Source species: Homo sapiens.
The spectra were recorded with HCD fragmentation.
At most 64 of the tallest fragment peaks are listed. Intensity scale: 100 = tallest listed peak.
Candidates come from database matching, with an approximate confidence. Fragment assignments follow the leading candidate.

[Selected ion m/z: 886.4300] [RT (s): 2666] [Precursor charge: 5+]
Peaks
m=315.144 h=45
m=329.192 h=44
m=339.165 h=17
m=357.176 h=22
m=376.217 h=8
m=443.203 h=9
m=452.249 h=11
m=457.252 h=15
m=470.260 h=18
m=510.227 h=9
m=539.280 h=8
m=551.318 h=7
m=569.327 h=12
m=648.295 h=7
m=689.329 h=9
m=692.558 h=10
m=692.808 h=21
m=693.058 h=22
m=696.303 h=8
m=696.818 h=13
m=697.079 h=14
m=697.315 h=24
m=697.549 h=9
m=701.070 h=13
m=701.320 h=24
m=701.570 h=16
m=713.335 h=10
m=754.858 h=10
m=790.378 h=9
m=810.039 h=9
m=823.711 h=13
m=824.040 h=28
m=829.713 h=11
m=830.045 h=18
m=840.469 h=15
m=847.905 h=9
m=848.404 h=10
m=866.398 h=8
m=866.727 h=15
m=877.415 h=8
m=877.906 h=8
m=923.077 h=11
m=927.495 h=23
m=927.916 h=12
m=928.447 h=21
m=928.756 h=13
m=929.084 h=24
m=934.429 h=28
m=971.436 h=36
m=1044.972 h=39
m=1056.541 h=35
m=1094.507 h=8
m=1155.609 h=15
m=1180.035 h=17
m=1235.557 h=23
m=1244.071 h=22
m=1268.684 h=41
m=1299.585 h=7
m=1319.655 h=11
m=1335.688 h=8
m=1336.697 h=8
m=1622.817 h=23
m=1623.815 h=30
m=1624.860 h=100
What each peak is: y3 +TQK (376.22), y4 +Y (539.28), y6 +NH (790.38), y11²⁺ (689.33), y12²⁺ +M (754.86), y14²⁺ +SV (847.91), y15²⁺ +C(cam) (927.92), y16²⁺ +S (971.44), y17²⁺ +F (1044.97), y18²⁺ +V (1094.51), y20²⁺ +GN (1180.04), y21²⁺ +Q (1244.07), y21³⁺ (829.71), y23³⁺ +WQ (934.43), y21-NH3²⁺ (1235.56), y22-NH3²⁺ (1299.59), int. WQQ (443.20), y21³⁺ M+1 (830.05), y14²⁺ M+1 (848.40)
Peptide matches:
* (ac)-FFLYSKLTVDKSRWQQGNVFSC(cam)SVMHEALHNHYTQK [0.90]
Modifications: acetylation on the N-terminus and carbamidomethylation on C22; Calculated monoisotopic mass: 4427.1368 Da; Intensity explained: 25%; Cleavages seen: 13 of 35; Precursor neutral mass: 4427.114 Da; Order not fixed by the main ion series: F1-R13, W14-Q15, G17-N18, S23-V24, H26-H30, N31-H32, T34-K36